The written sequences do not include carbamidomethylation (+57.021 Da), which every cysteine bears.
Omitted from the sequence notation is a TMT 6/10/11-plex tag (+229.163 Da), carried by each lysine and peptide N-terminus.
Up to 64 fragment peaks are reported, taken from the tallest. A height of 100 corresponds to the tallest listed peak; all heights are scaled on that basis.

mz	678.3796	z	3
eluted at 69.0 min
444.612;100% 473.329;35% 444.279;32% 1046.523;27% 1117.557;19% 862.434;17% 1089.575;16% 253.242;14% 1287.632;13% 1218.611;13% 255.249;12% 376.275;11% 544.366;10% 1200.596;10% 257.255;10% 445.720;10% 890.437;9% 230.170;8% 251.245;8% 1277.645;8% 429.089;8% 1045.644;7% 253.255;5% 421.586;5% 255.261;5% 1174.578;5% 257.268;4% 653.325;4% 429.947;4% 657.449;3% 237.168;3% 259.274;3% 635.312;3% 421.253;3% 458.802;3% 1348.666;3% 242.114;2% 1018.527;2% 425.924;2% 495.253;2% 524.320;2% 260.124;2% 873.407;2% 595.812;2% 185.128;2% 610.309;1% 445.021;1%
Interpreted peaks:
y1 376.275
y2 473.329
y2(2+) 237.168
y3 544.366
y4 657.449
b6 890.437
b6(2+) 445.720
b7(2+) 495.253
b8 1046.523
b9 1117.557
b10 1218.611
b11(2+) 653.325
b6-17 873.407
b10-18 1200.596
b11-18 1287.632
a6 862.434
a8 1018.527
internal ATS-18 242.114
internal ATS 260.124
intact tag 230.170
Top candidate: RCTGGEVGATSALAPK
Probability correct: 99%
Modifications: only the fixed ones; Formula: C80[13C]8H151N23[15N]2O27S; Mass error: +1.4 ppm; Explained intensity: 43%; Bond coverage: 10 of 15; From protein: Large ribosomal subunit protein uL11 (A0A3Q2EJW1); Protein positions: 16-31; Specificity: one end was not made by the enzyme; Order taken from the database: R1-E6

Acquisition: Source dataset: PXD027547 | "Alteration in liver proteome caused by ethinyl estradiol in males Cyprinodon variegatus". Organism: Cyprinodon variegatus. Sample details: run type: fraction series; material: liver; sex: male; TMT mix: 5 ethinyl estradiol 100 ng/L pools and 5 solvent control (DMSO) pools; time: 7 days exposure. Digestion enzyme: trypsin. MS instrument: LTQ Orbitrap Elite.